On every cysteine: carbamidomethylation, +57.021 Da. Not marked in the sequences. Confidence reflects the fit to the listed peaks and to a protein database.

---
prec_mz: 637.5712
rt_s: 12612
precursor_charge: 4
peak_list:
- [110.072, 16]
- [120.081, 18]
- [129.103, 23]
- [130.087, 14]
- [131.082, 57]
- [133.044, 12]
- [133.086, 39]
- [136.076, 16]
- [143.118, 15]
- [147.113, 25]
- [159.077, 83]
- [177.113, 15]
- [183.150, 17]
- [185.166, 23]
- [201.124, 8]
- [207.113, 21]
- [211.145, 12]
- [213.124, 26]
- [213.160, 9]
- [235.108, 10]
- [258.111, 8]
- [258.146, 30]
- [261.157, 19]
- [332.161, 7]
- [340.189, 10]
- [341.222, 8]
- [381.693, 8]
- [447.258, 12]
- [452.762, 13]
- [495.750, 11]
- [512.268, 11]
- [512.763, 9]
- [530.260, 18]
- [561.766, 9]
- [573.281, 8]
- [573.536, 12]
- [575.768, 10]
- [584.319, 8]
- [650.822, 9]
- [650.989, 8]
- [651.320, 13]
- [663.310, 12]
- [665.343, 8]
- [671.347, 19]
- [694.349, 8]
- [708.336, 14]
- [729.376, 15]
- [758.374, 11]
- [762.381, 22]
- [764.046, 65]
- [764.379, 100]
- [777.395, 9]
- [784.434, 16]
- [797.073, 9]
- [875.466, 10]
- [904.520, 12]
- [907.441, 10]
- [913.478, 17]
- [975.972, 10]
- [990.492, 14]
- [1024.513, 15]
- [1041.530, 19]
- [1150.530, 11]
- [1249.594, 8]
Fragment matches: y1 147.11, y2 261.16, y2++ 131.08, y4 447.26, y5 584.32, y6 671.35, y7 784.43, y8 913.48, y9 1041.53, y11++ 650.82, y12++ 708.34, y16++ 907.44, y17++ 975.97, y17+++ 650.99, y20+++ 764.05, y21+++ 797.07, b2 159.08, b3 258.15, y1-H2O 129.10, y1-NH3 130.09, y9-NH3 1024.51, y9-H2O++ 512.27, y9-NH3++ 512.76, int. PL-CO 183.15, int. VI-CO 185.17, int. LS 201.12, int. PL 211.15, int. VI 213.16, int. QE 258.11, int. PLE 340.19, int. PLEHGE 663.31, Imm-H 110.07, Imm-C(cam) 133.04, y17+++ M+1 651.32, y20+++ M+1 764.38
Likeliest peptide: SAVPLEHGEVIDCVQELSHSVNK
Certainty: 0.99
Modified residues: only the fixed ones
Chemical formula: C108H175N31O38S
Monoisotopic mass: 2546.2435 Da
Mass error: +4.8 ppm
Bond coverage: 14 of 22
Organism: Homo sapiens
Measured neutral mass: 2546.256 Da
Order not shown by the fragments: S1-A2, P4-E6, G8-I11, C13-V14, S20-V21

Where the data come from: The sample was taken from Homo sapiens. Experimental condition: material: colorectal tissue, microdissected cells (FFPE); clinical group: adenoma. Fragmentation type: HCD.